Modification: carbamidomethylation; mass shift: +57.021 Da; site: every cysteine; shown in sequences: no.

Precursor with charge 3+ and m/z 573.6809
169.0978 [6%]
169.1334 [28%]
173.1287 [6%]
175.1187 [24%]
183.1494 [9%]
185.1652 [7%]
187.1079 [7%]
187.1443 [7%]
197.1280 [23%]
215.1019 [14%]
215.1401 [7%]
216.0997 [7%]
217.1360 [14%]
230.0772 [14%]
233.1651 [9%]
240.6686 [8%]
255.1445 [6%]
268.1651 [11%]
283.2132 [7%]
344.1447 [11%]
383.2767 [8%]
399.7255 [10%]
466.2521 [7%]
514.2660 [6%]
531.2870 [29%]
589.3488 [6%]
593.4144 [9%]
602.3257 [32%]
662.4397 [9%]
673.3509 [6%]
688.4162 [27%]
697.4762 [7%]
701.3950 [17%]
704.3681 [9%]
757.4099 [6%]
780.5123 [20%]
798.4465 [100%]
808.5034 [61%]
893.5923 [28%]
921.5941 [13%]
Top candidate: IRIPLSQIPVAPSTAR (confidence 99%)
Mods: none
Monoisotopic mass: 1718.0203 Da
Bonds covered: 9 of 15
Residues the ladder does not order: I1-I3, S6-Q7, P12-A15
Matched peaks:
* 798.4465 = y8
* 808.5034 = b7
* 602.3257 = y6
* 531.2870 = y5
* 893.5923 = a8
* 169.1334 = internal PV-CO
* 175.1187 = y1
* 197.1280 = internal PV
* 780.5123 = a7
* 701.3950 = y7
* 921.5941 = b8
* 268.1651 = internal PVA
* 399.7255 = y8^2
* 593.4144 = b5
* 662.4397 = b6-H2O
* 240.6686 = b4^2
* 383.2767 = b3
* 216.0997 = internal SQ
* 169.0978 = internal AP
* 514.2660 = y5-NH3

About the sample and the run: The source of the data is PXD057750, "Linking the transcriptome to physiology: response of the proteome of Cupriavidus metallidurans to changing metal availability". Sample origin: Cupriavidus metallidurans CH34. Experimental condition: medium: Tris-buffered mineral salt medium with sodium gluconate. enzyme=trypsin. Fragmentation by HCD; spectra measured on Orbitrap Exploris 480.